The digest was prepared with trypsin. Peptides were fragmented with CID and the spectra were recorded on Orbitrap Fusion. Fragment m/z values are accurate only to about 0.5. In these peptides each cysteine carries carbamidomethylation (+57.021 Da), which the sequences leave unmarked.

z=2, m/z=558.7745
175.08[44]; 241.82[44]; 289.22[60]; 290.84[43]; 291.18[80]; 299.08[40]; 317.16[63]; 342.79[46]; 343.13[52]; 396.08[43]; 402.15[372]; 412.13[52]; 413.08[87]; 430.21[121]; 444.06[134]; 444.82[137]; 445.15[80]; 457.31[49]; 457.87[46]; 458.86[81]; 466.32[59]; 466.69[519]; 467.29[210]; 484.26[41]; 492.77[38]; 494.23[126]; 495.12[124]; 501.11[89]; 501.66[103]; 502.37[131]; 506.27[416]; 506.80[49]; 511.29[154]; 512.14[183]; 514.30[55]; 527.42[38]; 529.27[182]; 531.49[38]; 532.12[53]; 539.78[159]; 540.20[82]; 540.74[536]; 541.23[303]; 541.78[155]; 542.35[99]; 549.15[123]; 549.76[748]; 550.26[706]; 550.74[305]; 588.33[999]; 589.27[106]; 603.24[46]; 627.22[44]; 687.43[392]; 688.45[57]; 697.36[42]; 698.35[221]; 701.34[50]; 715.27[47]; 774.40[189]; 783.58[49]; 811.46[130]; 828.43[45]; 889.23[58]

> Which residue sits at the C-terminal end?
R, that is, arginine.

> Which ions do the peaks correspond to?
175.08 -> y1, 289.22 -> y2, 343.13 -> b4, 402.15 -> y3, 412.13 -> b5-H2O, 413.08 -> b5-NH3, 430.21 -> b5, 444.82 -> y8++, 511.29 -> b6-H2O, 512.14 -> b6-NH3, 514.30 -> y4-NH3, 529.27 -> b6, 549.76 -> precursor-H2O++, 588.33 -> y5, 589.27 -> y5 isotope, 687.43 -> y6, 688.45 -> y6 isotope, 697.36 -> b8-H2O, 698.35 -> b8-NH3, 715.27 -> b8, 774.40 -> y7, 811.46 -> b9-NH3, 828.43 -> b9

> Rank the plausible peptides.
GGNNSVGELNR
Match confidence: firm, 99%